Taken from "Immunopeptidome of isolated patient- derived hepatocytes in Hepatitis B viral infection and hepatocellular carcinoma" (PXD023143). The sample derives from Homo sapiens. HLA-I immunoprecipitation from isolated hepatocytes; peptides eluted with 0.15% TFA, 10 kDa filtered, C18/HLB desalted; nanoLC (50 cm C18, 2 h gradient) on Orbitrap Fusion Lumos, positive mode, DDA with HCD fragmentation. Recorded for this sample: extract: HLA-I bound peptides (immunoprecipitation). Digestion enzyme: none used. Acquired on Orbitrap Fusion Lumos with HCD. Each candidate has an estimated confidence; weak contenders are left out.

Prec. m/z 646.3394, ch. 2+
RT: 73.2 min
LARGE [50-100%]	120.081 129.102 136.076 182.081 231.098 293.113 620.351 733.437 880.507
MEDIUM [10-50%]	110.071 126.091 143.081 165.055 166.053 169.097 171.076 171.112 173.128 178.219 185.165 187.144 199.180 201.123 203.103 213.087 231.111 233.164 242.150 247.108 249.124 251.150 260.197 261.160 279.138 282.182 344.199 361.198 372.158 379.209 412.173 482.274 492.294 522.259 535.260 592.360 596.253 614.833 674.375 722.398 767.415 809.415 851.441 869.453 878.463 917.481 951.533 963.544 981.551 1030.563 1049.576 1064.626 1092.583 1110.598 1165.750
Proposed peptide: LQHLQLFTEY
Reliability: 0.99
Modified residues: none | Theoretical neutral mass: 1290.6608 Da | Matched intensity: 60%
Assigned peaks:
110.071 → immonium H
120.081 → immonium F
136.076 → immonium Y
182.081 → y1
203.103 → int TE-CO
213.087 → int TE-H2O
231.098 → int TE
231.111 → int FT-H2O
233.164 → int LF-CO
242.150 → b2
249.124 → int FT
251.150 → int HL
261.160 → int LF
293.113 → y2-H2O
361.198 → b3-H2O
379.209 → b3
412.173 → y3
482.274 → b8-H2O++
492.294 → b4
592.360 → a5
620.351 → b5
733.437 → b6
880.507 → b7
963.544 → b8-H2O
981.551 → b8
1092.583 → b9-H2O
1110.598 → b9